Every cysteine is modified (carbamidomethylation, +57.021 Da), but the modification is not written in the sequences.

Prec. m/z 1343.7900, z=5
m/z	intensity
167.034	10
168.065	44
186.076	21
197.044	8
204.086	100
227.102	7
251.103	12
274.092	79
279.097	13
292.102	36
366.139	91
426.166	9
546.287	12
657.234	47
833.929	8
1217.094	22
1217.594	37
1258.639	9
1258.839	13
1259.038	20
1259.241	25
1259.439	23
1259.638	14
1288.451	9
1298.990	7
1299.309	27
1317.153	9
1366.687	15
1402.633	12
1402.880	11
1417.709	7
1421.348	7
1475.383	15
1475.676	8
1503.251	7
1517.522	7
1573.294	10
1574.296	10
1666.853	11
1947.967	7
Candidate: unknown
Precursor neutral mass: 6713.914 Da

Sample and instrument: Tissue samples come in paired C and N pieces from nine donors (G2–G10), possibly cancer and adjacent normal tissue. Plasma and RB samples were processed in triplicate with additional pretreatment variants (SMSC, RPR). Sample conditions: material: plasma. Cleavage enzyme: trypsin. Fragmentation = HCD.